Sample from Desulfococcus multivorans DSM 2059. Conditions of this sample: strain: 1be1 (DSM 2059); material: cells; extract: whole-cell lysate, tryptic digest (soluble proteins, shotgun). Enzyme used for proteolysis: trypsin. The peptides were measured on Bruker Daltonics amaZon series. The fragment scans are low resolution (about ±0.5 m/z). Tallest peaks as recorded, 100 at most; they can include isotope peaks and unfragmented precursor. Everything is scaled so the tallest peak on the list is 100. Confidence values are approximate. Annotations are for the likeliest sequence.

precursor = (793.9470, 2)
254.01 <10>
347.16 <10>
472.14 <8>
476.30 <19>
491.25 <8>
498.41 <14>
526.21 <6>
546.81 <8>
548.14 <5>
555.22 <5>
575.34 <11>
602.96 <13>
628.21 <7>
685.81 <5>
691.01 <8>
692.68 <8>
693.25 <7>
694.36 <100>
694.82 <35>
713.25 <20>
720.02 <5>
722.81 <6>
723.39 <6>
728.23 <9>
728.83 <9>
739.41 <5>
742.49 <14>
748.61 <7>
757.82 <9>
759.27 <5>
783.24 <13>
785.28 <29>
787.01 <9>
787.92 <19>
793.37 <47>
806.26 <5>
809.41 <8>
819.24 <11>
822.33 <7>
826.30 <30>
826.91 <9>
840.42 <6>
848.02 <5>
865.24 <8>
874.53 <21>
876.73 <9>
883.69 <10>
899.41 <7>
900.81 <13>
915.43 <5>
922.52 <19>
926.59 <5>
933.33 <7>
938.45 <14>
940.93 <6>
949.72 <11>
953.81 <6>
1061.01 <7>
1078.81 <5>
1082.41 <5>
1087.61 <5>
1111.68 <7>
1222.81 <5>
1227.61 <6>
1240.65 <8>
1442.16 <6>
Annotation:
347.16,y3 +TVK
476.30,y4 +E
575.34,y5 +V
874.53,y8 +DAI
722.81,y13++
472.14,b5
713.25,b7 +QI
899.41,b9 +DA
1111.68,b11 +IV
1240.65,b12 +E
742.49,y7-NH3
1227.61,y11-NH3
Sequence: AAISEQIDAIVETVK
Certainty: high, 99%
Close rivals: none in contention
PTMs: none
Matched intensity: 18%
Bonds covered: 7 of 14
Source protein: Cell shape-determining protein MreB (mreB, S7TQ20)
Precursor neutral mass: 1585.879 Da
Residues the ladder does not order: I3-E5, Q6-I7, D8-A9, T13-K15